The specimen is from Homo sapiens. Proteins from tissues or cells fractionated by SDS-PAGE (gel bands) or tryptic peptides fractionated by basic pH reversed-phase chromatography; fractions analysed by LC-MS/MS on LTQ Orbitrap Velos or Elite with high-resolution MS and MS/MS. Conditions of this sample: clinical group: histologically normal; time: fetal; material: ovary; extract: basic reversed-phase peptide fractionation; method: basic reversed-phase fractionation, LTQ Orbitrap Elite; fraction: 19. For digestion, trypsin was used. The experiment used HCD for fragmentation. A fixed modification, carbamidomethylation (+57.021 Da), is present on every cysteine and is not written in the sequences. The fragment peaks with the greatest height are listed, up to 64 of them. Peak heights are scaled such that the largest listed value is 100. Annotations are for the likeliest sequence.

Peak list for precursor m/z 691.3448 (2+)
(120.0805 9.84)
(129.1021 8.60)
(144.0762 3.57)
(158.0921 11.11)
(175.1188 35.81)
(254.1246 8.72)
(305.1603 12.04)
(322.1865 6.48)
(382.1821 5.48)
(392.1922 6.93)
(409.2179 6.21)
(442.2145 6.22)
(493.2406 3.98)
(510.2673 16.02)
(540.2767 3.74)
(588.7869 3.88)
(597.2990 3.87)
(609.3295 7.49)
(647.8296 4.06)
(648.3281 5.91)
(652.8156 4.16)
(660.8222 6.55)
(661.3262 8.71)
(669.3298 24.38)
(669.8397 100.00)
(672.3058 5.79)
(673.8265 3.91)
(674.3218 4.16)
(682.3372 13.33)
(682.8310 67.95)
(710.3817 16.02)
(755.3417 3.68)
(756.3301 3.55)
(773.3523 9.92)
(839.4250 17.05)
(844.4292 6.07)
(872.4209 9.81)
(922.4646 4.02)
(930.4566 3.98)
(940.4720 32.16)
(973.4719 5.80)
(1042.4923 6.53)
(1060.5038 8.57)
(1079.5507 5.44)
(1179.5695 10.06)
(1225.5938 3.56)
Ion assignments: Imm-F (120.0805) | a(2) (144.0762) | y(1)-NH3 (158.0921) | y(1) (175.1188) | y(2)-NH3 (305.1603) | y(2) (322.1865) | y(3)-NH3 (392.1922) | y(3) (409.2179) | b(4) (442.2145) | y(4)-NH3 (493.2406) | y(4) (510.2673) | y(9)-NH3++ (540.2767) | y(10)-NH3++ (597.2990) | y(5) (609.3295) | b(6) (672.3058) | precursor-H2O++ (682.3372) | precursor-NH3++ (682.8310) | y(6) (710.3817) | b(7)-H2O (755.3417) | b(7)-NH3 (756.3301) | b(7) (773.3523) | y(7) (839.4250) | a(8) (844.4292) | b(8) (872.4209) | y(8)-H2O (922.4646) | y(8) (940.4720) | b(9) (973.4719) | b(10)-H2O (1042.4923) | b(10) (1060.5038) | y(9)-NH3 (1079.5507)
Putative IDs:
  (+43.01)-GANRTETVTSFR (confidence 99%)
Modified residues: carbamylation on the N-terminus
Monoisotopic mass: 1380.6746 Da
Cleavages seen: 8 of 11
Organism: Homo sapiens
Precursor neutral mass: 1380.675 Da
Residues the ladder does not order: G1-R4